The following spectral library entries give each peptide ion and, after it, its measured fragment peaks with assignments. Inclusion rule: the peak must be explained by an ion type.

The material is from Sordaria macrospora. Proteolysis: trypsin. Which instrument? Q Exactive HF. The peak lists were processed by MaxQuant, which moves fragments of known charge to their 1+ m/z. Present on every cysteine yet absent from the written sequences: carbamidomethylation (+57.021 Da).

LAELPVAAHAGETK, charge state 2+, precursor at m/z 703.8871
102.055 <131> imm E
110.072 <77> imm H
129.103 <133> y1-H2O
130.086 <43> y1-NH3
147.113 <73> y1
157.134 <566> a2
169.134 <141> internal-PV-CO
185.129 <999> b2
197.128 <157> internal-PV
201.088 <132> internal-AE
215.139 <81> internal-EL-CO
243.134 <76> internal-EL
248.160 <68> y2
268.167 <40> internal-PVA
314.172 <939> b3
427.257 <36> b4
476.264 <38> internal-PVAAH
547.301 <50> y11^2
642.312 <67> y6
713.352 <45> y7
784.393 <59> y8
980.513 <815> y10
Match probability: 99%

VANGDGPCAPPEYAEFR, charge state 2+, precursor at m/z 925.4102
133.043 <21> imm C(cam)
143.118 <58> a2
155.082 <33> internal-GP
169.097 <12> internal-AP
171.113 <64> b2
172.072 <73> internal-NG
175.120 <67> y1
186.087 <16> internal-AN
201.088 <20> internal-AE
243.109 <14> internal-ANG
258.091 <62> internal-PC
285.155 <18> b3
287.099 <58> internal-NGD
315.112 <67> internal-GPC
322.188 <142> y2
329.127 <40> internal-PCA
342.176 <11> b4
344.120 <14> internal-NGDG
358.135 <20> internal-ANGD
386.150 <41> internal-GPCA
451.234 <11> y3
457.212 <13> b5
497.199 <12> b6-NH3
522.264 <46> y4
685.329 <85> y5
814.368 <15> y6
911.429 <92> y7
991.452 <14> y8-NH3
1008.479 <999> y8
1079.513 <130> y9
1239.533 <19> y10
1336.587 <104> y11
1393.628 <67> y12
Match probability: 99%

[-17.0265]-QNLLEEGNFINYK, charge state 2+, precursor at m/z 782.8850
226.082 <46> b2
310.178 <200> y2
311.172 <599> a3
339.166 <999> b3
356.220 <33> internal-LLE
407.189 <95> y3-NH3
424.211 <340> y3
452.253 <302> b4
537.301 <131> y4
581.300 <36> b5
798.406 <38> y6
855.434 <259> y7
984.476 <344> y8
1028.458 <38> b9
1113.510 <256> y9
Match probability: 99%